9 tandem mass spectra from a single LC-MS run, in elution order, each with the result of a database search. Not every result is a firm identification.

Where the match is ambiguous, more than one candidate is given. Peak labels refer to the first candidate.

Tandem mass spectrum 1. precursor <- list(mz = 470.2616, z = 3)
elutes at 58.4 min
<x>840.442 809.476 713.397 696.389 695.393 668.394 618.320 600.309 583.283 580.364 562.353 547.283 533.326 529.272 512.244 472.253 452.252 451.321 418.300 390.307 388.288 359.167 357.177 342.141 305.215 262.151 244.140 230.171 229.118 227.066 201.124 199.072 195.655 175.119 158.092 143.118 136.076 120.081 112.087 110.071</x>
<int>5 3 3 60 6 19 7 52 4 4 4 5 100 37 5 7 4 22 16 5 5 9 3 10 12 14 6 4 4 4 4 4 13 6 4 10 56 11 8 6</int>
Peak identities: 175.119 (y1); 262.151 (y2); 359.167 (y3); 472.253 (y4); 529.272 (y5); 600.309 (y6); 713.397 (y7); 418.300 (b1); 533.326 (b2); 696.389 (b3); 809.476 (b4); 158.092 (y1-NH3); 244.140 (y2-H2O); 342.141 (y3-NH3); 512.244 (y5-NH3); 583.283 (y6-NH3); 695.393 (y7-H2O); 390.307 (a1); 668.394 (a3); 112.087 (Imm-R-NH3); 136.076 (Imm-Y); 305.215 (tag ion)
Proposed peptide: (tmtpro)-IDYIAGLD(-h2o)SR (prob. 85%) or (tmtpro)-IDYIAGLDS(-h2o)R (prob. 5%)

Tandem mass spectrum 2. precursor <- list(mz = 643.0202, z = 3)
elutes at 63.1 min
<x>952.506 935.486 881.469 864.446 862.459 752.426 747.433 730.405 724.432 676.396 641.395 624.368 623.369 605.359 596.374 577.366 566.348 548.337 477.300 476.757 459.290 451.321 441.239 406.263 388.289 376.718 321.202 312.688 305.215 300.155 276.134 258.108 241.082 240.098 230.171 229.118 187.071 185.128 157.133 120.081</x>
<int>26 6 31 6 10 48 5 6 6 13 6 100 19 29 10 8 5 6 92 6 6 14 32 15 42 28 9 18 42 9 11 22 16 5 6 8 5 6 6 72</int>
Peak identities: none made
Proposed peptide: unassigned

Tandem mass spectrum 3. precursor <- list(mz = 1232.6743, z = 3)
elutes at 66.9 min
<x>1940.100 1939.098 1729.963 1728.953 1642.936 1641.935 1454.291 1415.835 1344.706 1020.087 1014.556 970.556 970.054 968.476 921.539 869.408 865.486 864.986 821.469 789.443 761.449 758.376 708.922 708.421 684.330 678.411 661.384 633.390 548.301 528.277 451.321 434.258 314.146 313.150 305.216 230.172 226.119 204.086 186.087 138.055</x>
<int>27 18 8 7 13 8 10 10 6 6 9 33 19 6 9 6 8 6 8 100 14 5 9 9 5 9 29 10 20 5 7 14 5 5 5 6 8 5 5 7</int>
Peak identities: 451.321 (y1); 921.539 (y5); 1415.835 (y9); 708.421 (y9^2); 1641.935 (y11); 821.469 (y11^2); 1728.953 (y12); 864.986 (y12^2); 1939.098 (y14); 970.054 (y14^2); 434.258 (b1); 548.301 (b2); 661.384 (b3); 789.443 (b4); 1014.556 (b6); 1344.706 (b10); 633.390 (a3); 761.449 (a4); 186.087 (QG internal); 226.119 (QP internal); 313.150 (PQS internal); 314.146 (QGQ internal); 305.216 (tag ion); 708.922 (y9^2 iso1); 865.486 (y12^2 iso1); 970.556 (y14^2 iso1); 1642.936 (y11 iso1); 1729.963 (y12 iso1); 1940.100 (y14 iso1)
Proposed peptide: (tmtpro)-ENLQPQSSGVQGQVPISPEPLQRPEMLK(tmtpro) selected as M+1 (prob. 40%) or (tmtpro)-ENLQPQSSGVQGQ(deam)VPISPEPLQRPEMLK(tmtpro) (prob. 15%) or (tmtpro)-ENLQPQSSGVQ(deam)GQVPISPEPLQRPEMLK(tmtpro) (prob. 15%) or anything else (prob. 30%)

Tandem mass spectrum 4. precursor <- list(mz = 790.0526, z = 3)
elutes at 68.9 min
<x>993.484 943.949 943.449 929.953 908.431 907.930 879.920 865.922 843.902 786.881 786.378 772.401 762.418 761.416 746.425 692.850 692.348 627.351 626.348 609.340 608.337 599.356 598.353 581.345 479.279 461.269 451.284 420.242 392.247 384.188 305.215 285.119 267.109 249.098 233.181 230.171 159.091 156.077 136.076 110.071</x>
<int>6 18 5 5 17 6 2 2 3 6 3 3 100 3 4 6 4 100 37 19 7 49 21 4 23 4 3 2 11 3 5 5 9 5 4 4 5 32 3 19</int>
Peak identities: 156.077 (y1); 285.119 (y2); 384.188 (y3); 420.242 (b1); 692.348 (b9^2); 786.378 (b11^2); 907.930 (b13^2); 943.449 (b14^2); 267.109 (y2-H2O); 392.247 (a1); 110.071 (Imm-H); 136.076 (Imm-Y); 159.091 (Imm-W); 305.215 (tag ion); 692.850 (b9^2 iso1)
Proposed peptide: (tmtpro)-DLTYRPMSDMGWGAVVEH (prob. 90%)

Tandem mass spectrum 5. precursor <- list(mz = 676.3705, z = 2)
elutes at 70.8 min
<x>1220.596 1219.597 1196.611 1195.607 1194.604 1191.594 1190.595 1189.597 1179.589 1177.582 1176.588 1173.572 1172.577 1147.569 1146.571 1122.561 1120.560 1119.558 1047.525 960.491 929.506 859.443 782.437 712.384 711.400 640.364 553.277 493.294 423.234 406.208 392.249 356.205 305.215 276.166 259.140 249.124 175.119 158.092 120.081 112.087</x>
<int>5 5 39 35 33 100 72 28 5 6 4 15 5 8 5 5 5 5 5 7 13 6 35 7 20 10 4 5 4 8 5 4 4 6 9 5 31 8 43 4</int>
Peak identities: 175.119 (y1); 276.166 (y2); 423.234 (y3); 712.384 (y6); 859.443 (y7); 960.491 (y8); 392.249 (b1); 493.294 (b2); 640.364 (b3); 711.400 (b4); 782.437 (b5); 929.506 (b6); 158.092 (y1-NH3); 259.140 (y2-NH3); 406.208 (y3-NH3); 553.277 (y4-NH3); 112.087 (Imm-R-NH3); 120.081 (Imm-F); 305.215 (tag ion)
Proposed peptide: (tmtpro)-STFAAFFTR (prob. 99%)

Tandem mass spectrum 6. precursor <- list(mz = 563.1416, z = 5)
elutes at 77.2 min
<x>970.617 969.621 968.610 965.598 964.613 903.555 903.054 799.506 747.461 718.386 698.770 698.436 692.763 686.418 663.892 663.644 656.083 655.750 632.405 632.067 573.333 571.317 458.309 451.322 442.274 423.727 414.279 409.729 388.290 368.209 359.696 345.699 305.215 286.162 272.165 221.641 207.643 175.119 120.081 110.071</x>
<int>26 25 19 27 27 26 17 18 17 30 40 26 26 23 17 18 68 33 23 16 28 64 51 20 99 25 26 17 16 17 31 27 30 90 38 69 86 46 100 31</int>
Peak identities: 175.119 (y1); 458.309 (y4); 573.333 (y5); 686.418 (y6); 799.506 (y7); 632.067 (y11^3); 655.750 (y12^3); 698.436 (y13^3); 747.461 (y14^3); 442.274 (b1); 221.641 (b1^2); 571.317 (b2); 286.162 (b2^2); 718.386 (b3); 359.696 (b3^2); 423.727 (b4^2); 414.279 (a1); 110.071 (Imm-H); 120.081 (Imm-F); 305.215 (tag ion); 632.405 (y11^3 iso1); 656.083 (y12^3 iso1); 698.770 (y13^3 iso1)
Proposed peptide: (tmtpro)-HEFQAETK(tmtpro)K(tmtpro)LLDIVAR selected as M+1 (prob. 99%)

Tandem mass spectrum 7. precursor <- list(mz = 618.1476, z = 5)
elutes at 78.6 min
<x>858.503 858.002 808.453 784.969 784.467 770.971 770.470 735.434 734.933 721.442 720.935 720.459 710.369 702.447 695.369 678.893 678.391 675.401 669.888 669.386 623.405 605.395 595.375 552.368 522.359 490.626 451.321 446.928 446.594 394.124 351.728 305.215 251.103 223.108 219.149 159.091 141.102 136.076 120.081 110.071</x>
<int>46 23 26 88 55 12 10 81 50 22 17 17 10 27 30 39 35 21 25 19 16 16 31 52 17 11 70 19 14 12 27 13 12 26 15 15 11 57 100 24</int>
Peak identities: 451.321 (y1); 552.368 (y2); 623.405 (y3); 720.459 (y4); 678.391 (b9^2); 734.933 (b10^2); 784.467 (b11^2); 858.002 (b12^2); 605.395 (y3-H2O); 702.447 (y4-H2O); 351.728 (y4-H2O^2); 669.386 (b9-H2O^2); 223.108 (SY-CO internal); 251.103 (SY internal); 394.124 (YDD internal); 110.071 (Imm-H); 120.081 (Imm-F); 136.076 (Imm-Y); 305.215 (tag ion); 669.888 (b9-H2O^2 iso1); 678.893 (b9^2 iso1); 735.434 (b10^2 iso1); 784.969 (b11^2 iso1); 858.503 (b12^2 iso1)
Proposed peptide: (tmtpro)-FIRPLHEGTLVFVASYDDPATK(tmtpro) selected as M+2 (prob. 90%)

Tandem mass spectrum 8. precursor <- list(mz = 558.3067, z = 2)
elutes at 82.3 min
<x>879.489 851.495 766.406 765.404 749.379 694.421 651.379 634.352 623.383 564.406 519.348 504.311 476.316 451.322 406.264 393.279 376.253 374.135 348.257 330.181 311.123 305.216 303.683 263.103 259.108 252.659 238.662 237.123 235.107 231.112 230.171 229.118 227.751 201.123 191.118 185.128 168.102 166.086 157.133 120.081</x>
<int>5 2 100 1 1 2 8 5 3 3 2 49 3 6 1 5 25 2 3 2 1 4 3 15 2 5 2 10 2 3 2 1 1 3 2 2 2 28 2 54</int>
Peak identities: 166.086 (y1); 237.123 (y2); 376.253 (b1); 504.311 (b2); 651.379 (b3); 766.406 (b4); 879.489 (b5); 634.352 (b3-NH3); 749.379 (b4-NH3); 348.257 (a1); 476.316 (a2); 623.383 (a3); 851.495 (a5); 157.133 (LA-CO internal); 185.128 (LA internal); 201.123 (DL-CO internal); 229.118 (DL internal); 235.107 (FD-CO internal); 263.103 (FD internal); 120.081 (Imm-F); 305.216 (tag ion)
Proposed peptide: (tmtpro)-AQFDLAF (prob. 99%)

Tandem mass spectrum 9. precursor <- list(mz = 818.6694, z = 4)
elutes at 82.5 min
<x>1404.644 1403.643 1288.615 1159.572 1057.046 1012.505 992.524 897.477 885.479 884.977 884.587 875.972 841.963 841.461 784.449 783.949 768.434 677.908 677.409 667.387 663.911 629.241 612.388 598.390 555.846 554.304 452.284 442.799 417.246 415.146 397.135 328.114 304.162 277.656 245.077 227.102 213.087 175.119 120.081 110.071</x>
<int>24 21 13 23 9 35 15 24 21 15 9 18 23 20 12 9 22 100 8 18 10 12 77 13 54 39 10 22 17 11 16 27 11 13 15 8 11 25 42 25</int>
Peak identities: 175.119 (y1); 304.162 (y2); 417.246 (y3); 554.304 (y4); 277.656 (y4^2); 667.387 (y5); 768.434 (y6); 897.477 (y7); 1012.505 (y8); 1159.572 (y9); 1288.615 (y10); 1403.643 (y11); 452.284 (b1); 884.587 (b2); 442.799 (b2^2); 555.846 (b4^2); 612.388 (b5^2); 677.908 (b6^2); 783.949 (b8^2); 841.461 (b9^2); 884.977 (b10^2); 875.972 (b10-H2O^2); 213.087 (PD internal); 227.102 (PE internal); 245.077 (DE internal); 328.114 (PDD internal); 415.146 (PDDS internal); 629.241 (PDDSVD internal); 110.071 (Imm-H); 120.081 (Imm-F); 784.449 (b8^2 iso1); 841.963 (b9^2 iso1); 885.479 (b10^2 iso1); 1404.644 (y11 iso1)
Proposed peptide: (tmtpro)-FK(tmtpro)PEIMPDDSVDEFDETIHLER selected as M+1 (prob. 99%)

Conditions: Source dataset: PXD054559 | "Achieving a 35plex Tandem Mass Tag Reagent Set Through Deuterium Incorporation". The sample is from Homo sapiens. The sample: material: cells. For digestion, trypsin was used. For these spectra the fragmentation method was HCD.